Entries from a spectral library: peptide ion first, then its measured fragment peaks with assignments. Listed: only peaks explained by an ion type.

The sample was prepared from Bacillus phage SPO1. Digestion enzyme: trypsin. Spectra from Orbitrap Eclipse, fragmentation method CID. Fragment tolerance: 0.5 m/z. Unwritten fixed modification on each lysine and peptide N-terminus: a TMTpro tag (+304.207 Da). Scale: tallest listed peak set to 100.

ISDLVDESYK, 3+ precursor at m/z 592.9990
- 416.66: 7.1 = b(5)^2+
- 451.22: 81.8 = y(1)
- 452.26: 17.6 = y(1) isotope
- 473.02: 3.8 = y(5)^2+
- 538.92: 33.3 = b(7)^2+
- 573.70: 8.2 = b(8)-H2O^2+ or b(8)-NH3^2+
- 579.14: 2.5 = y(7)^2+
- 582.47: 44.8 = b(8)^2+
- 614.16: 26.3 = y(2)
- 615.19: 9.8 = y(2) isotope
- 620.12: 3.2 = b(3)
- 655.01: 100.0 = b(9)-H2O^2+
- 663.97: 36.1 = b(9)^2+
- 701.09: 9.0 = y(3)
- 702.11: 4.3 = y(3) isotope
- 733.12: 4.2 = b(4)
- 832.11: 8.6 = b(5)
Certainty: 99%

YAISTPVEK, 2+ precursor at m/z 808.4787
- 440.09: 3.1 = a(1)
- 451.22: 8.8 = y(1)
- 468.11: 10.8 = b(1)
- 539.11: 12.7 = b(2)
- 540.06: 1.9 = b(2) isotope
- 580.13: 5.1 = y(2)
- 624.11: 2.5 = a(3)
- 652.17: 19.8 = b(3)
- 653.20: 2.2 = b(3) isotope
- 739.16: 8.1 = b(4)
- 776.33: 100.0 = y(4)
- 799.37: 4.5 = prec-H2O^2+
- 822.33: 11.6 = b(5)-H2O
- 840.19: 11.2 = b(5)
- 841.28: 1.9 = b(5) isotope
- 877.31: 6.7 = y(5)
- 909.46: 3.0 = a(6)
- 964.50: 21.8 = y(6)
- 1036.47: 4.6 = b(7)
- 1077.28: 6.9 = y(7)
- 1148.53: 13.5 = y(8)
- 1165.35: 6.3 = b(8)
- 1166.39: 1.3 = b(8) isotope
Certainty: 99%

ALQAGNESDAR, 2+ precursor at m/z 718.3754
- 246.14: 59.3 = y(2)
- 376.12: 24.1 = b(1)
- 489.05: 19.5 = b(2)
- 577.16: 6.3 = y(5)
- 617.02: 22.6 = b(3)
- 687.95: 17.7 = b(4)
- 691.11: 7.6 = y(6)
- 709.11: 17.5 = prec-H2O^2+
- 819.06: 10.7 = y(8)
- 946.99: 19.3 = y(9)
- 988.37: 8.7 = b(7)
- 989.51: 5.8 = b(7) isotope
- 1060.29: 47.6 = y(10)
- 1190.22: 100.0 = b(9)
- 1191.26: 36.6 = b(9) isotope
Certainty: 99%

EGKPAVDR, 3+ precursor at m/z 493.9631
- 175.06: 15.4 = y(1)
- 434.10: 6.6 = b(1)
- 462.20: 22.9 = b(3)^2+
- 523.65: 5.3 = y(7)^2+
- 546.23: 7.0 = b(5)^2+
- 557.10: 4.3 = y(5)
- 558.15: 1.7 = y(5) isotope
- 595.78: 10.0 = b(6)^2+
- 653.34: 100.0 = b(7)^2+
Certainty: 90%

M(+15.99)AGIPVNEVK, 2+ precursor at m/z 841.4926
- 451.20: 32.8 = y(1)
- 451.95: 10.8 = b(1)
- 550.11: 10.1 = y(2)
- 580.01: 18.1 = b(3)
- 693.11: 75.5 = b(4)
- 989.26: 100.0 = y(6)
- 990.10: 37.3 = y(6) isotope
- 1231.40: 40.5 = b(9)
Certainty: 98%